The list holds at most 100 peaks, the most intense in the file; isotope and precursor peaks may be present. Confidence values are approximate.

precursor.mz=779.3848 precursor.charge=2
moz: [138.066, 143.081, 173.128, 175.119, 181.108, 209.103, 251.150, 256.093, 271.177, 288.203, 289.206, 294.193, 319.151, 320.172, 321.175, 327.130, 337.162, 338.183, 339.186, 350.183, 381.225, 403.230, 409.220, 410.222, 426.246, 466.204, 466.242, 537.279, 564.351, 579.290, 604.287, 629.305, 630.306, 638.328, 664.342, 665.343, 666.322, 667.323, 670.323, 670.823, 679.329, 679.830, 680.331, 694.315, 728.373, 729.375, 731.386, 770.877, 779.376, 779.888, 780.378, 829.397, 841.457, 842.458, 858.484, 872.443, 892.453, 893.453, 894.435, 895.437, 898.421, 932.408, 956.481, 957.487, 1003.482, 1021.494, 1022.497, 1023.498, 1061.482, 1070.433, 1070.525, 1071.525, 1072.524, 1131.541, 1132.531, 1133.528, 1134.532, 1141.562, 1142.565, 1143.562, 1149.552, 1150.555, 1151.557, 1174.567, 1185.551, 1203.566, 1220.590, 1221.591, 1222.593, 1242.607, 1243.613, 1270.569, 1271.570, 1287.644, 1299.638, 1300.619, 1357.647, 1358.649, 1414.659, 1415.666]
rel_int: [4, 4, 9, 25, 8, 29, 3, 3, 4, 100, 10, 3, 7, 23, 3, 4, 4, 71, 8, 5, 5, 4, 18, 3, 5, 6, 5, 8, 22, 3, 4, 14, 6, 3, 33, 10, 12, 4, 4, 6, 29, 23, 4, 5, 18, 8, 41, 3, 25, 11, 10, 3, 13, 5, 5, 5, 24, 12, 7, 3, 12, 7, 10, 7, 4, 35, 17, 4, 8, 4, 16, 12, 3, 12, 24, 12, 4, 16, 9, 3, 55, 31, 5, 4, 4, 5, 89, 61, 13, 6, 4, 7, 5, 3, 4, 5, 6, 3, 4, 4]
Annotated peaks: y2 at 288.203; y10 at 1220.590; b3 at 338.183; y10 isotope at 1221.591; y9 at 1149.552; y8 at 1021.494; y5 at 664.342; y9 isotope at 1150.555; y11++ at 679.329; int HA at 209.103; y1 at 175.119; y9-NH3 at 1132.531; y7 at 892.453; b3-H2O at 320.172; y11++ isotope at 679.830; b4 at 409.220; y8 isotope at 1022.497; y10 2nd isotope at 1222.593; y9-NH3 isotope at 1133.528; y9-H2O at 1131.541; b6 at 666.322; y7 isotope at 893.453; y2 isotope at 289.206; y5 isotope at 665.343; a2 at 173.128; b5 at 537.279; b3 isotope at 339.186; int HA-CO at 181.108; b11 at 1270.569; b8 at 894.435; int HAQE at 466.204; y11 at 1357.647; y11-H2O++ isotope at 670.823; y9 2nd isotope at 1151.557; a4 at 381.225; b11 isotope at 1271.570; y10-NH3 at 1203.566; y8-H2O at 1003.482; int HAQ at 337.162; b6 isotope at 667.323; y11-H2O++ at 670.323; y3 at 403.230; y8 2nd isotope at 1023.498; y2-NH3 at 271.177; y11++ 2nd isotope at 680.331; y9-NH3 2nd isotope at 1134.532; a6 at 638.328; y11 isotope at 1358.649; b3-H2O isotope at 321.175; int LH at 251.150; p-NH3++ at 770.877; b8 isotope at 895.437; b4 isotope at 410.222
Likeliest peptide: SLHAQEIDFNDIR (0.99)
Mods: none
Formula: C67H104N20O23
Theoretical neutral mass: 1556.7583 Da
Error: -2.1 ppm
Explained intensity: 70%
Cleavages seen: 9 of 12
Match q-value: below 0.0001
From protein: Fused isobutyryl-CoA mutase (icmF, A5FHG1)
Protein positions: 923-935
Stretches of unproven order: S1-L2, I7-D8, F9-N10

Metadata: Organism of origin: Flavobacterium johnsoniae UW101. Enzyme used for proteolysis: trypsin. The data come from Orbitrap Fusion Lumos.